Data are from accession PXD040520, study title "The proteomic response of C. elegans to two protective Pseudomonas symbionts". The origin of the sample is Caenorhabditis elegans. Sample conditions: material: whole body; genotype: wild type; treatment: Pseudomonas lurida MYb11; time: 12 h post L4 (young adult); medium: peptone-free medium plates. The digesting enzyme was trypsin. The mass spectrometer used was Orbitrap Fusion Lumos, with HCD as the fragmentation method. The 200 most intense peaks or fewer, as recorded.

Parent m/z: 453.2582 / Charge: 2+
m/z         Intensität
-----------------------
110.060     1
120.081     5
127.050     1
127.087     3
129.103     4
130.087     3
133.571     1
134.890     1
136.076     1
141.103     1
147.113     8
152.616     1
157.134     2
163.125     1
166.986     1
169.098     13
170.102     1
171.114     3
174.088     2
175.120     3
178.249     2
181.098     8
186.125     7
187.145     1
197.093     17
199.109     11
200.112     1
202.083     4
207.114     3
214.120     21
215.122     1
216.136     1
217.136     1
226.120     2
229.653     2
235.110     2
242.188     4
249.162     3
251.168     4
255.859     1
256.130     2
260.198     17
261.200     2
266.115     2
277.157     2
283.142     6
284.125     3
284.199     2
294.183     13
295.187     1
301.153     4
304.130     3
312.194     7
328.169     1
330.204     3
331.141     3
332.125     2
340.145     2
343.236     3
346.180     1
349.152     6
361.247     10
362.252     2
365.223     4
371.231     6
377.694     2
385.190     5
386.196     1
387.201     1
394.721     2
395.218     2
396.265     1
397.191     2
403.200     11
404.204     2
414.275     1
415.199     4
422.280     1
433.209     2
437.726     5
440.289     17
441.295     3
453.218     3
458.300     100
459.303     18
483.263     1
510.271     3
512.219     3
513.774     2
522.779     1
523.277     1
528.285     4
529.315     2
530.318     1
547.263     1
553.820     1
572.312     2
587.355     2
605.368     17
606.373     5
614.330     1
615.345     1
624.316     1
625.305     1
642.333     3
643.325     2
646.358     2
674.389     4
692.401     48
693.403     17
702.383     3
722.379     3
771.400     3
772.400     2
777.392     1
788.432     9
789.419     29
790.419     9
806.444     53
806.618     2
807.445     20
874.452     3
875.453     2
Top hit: VNSFPTLK
Estimated confidence: 0.99
Mods: none; Formula: C42H68N10O12; Precursor error: +0.0 ppm; Cleavages seen: 7 of 7; Protein match: Protein disulfide-isomerase 1 (pdi-1, Q17967); Residues: 433-440; Species: Caenorhabditis elegans; Precursor neutral mass: 904.502 Da; Stretches of unproven order: none
Peak annotations: y1 147.113 | y2 260.198 | y3 361.247 | y4 458.300 | y4++ 229.653 | y5 605.368 | y6 692.401 | y7 806.444 | b2 214.120 | b3 301.153 | y1-H2O 129.103 | y1-NH3 130.087 | y2-H2O 242.188 | y3-H2O 343.236 | y4-H2O 440.289 | y5-H2O 587.355 | y5-H2O++ 294.183 | y6-H2O 674.389 | y7-H2O 788.432 | y7-NH3 789.419 | y7-H2O++ 394.721 | b2-NH3 197.093 | b3-H2O 283.142 | b3-NH3 284.125 | a2 186.125 | PT-CO internal 171.114 | NS-CO internal 174.088 | PT-H2O internal 181.098 | PT internal 199.109 | NS internal 202.083 | SF-CO internal 207.114 | SF internal 235.110 | PTL internal 312.194 | FPT-H2O internal 328.169 | NSF-H2O internal 331.141 | FPT internal 346.180 | NSF internal 349.152 | SFPT internal 433.209 | imm F 120.081 | PT internal 13C 200.112 | b2 13C 215.122 | y2 13C 261.200 | y3 13C 362.252 | y4-H2O 13C 441.295 | y4 13C 459.303 | y5 13C 606.373 | y6 13C 693.403 | y7-NH3 13C 790.419 | y7 13C 807.445